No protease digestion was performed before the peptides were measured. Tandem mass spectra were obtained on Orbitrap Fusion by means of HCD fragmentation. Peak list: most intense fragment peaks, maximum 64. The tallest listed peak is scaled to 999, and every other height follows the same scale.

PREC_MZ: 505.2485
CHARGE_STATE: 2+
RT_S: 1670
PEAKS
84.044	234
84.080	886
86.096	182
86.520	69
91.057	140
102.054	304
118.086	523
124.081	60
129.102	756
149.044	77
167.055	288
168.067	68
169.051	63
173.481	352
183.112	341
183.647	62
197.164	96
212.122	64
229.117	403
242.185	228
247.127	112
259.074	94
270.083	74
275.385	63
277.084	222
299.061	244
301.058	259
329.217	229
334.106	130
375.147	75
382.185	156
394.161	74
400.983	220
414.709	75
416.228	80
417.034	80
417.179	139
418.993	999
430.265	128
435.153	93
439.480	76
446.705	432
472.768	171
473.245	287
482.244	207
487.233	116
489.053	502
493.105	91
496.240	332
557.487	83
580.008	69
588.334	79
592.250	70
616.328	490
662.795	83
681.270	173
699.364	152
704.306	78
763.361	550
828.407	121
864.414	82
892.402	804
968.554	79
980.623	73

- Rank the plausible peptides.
  KLSTGEM(ox)EV
P(correct): 99%

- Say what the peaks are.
  118.086 = y1, 247.127 = y2, 394.161 = y3, 681.270 = y6, 242.185 = b2, 329.217 = b3, 430.265 = b4, 616.328 = b6, 763.361 = b7, 382.185 = b7++, 892.402 = b8, 446.705 = b8++, 229.117 = y2-H2O, 704.306 = y7-CH4SO, 699.364 = b7-CH4SO, 828.407 = b8-CH4SO, 588.334 = a6, 864.414 = a8, 473.245 = prec-CH4SO++, 496.240 = prec-H2O++, 334.106 = int(GEM(ox)), 375.147 = int(STGE), 435.153 = int(TGEM(ox)), 84.044 = immonium E-H2O, 84.080 = immonium K-NH3, 86.096 = immonium L/I, 102.054 = immonium E

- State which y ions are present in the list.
  y1, y2, y3 and y6.

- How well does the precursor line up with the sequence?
  Theoretical m/z = 505.2472, thus error = +2.7 ppm.

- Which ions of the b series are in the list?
  b2, b3, b4, b6, b7 and b8.